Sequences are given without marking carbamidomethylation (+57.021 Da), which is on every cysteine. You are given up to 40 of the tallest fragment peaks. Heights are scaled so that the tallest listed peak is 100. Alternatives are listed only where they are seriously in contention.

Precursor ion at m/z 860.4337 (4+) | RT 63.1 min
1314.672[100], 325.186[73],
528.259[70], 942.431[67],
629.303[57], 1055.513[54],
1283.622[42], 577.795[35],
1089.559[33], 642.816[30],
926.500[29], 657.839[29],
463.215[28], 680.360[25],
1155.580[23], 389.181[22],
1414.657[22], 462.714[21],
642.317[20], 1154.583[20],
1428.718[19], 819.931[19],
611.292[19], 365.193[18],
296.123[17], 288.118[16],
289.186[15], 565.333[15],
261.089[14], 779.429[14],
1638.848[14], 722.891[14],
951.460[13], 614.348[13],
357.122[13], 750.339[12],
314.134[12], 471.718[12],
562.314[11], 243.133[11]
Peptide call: HGAVYTPSELVEMVTGEPLNPQYFVDYLAAK [very likely]
Modified residues: none | Precursor mass error: +5.9 ppm | Explained intensity: 93% | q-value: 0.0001
Peak labels:
ion	m/z
int. EL	243.133
int. EM	261.089
int. TGE	288.118
y3	289.186
int. PSE-H2O	296.123
int. PSE	314.134
int. PLN	325.186
b4	365.193
int. PQY	389.181
b9-H2O²⁺	462.714
int. DYLA	463.215
b9²⁺	471.718
b5	528.259
y5	565.333
b11²⁺	577.795
b6-H2O	611.292
b6	629.303
b12²⁺	642.317
b12²⁺ 13C	642.816
y11²⁺	657.839
y6	680.360
y7	779.429
y14²⁺	819.931
y8	926.500
b9	942.431
b10	1055.513
y9	1089.559
b11	1154.583
b11 13C	1155.580
b12	1283.622
y11	1314.672
b13	1414.657
y12	1428.718
y14	1638.848

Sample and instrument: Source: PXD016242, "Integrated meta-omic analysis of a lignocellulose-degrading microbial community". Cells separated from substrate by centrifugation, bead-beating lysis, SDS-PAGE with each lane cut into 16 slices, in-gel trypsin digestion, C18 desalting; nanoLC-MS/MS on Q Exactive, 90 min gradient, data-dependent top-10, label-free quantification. Recorded for this sample: organism: SEM1b microbial consortium (Ruminiclostridium thermocellum, Coprothermobacter proteolyticus, Methanothermobacter thermautotrophicus and others); material: cells from culture; medium: spruce cellulose medium; time: 18 h. The protease used was trypsin. Acquired on Q Exactive with HCD.